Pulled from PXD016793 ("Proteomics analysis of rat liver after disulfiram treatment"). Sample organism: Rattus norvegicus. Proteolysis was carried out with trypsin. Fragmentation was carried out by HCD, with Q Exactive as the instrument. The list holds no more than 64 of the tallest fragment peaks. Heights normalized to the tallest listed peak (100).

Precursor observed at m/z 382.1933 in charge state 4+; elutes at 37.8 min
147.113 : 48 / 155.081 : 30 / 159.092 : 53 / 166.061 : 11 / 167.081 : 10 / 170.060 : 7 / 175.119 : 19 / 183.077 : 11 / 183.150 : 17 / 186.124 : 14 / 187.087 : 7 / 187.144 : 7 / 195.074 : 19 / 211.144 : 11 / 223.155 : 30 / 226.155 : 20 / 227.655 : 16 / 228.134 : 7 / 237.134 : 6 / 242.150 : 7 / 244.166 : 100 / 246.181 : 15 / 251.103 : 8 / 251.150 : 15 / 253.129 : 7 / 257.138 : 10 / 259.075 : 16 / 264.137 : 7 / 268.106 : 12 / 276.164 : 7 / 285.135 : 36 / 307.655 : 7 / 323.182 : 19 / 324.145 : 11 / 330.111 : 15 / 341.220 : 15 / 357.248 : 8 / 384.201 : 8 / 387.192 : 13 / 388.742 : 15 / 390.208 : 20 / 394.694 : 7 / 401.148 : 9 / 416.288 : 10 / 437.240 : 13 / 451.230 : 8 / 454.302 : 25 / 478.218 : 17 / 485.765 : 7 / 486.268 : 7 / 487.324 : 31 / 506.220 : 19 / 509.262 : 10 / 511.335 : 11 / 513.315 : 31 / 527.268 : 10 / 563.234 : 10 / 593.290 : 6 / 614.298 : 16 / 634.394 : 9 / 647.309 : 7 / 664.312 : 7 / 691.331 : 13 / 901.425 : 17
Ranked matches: {"LFHVQGTESHNTR": "90%"}
Precursor error: +0.5 ppm | Matched intensity: 11% | Cleavages seen: 6 of 12 | Observed mass: 1524.744 Da | Residues whose order the peaks leave open: L1-Q5, G6-E8
Peaks accounted for: 175.119 (y1), 276.164 (y2), 390.208 (y3), 527.268 (y4), 264.137 (y4(2+)), 614.298 (y5), 307.655 (y5(2+)), 901.425 (y8), 509.262 (y4-H2O)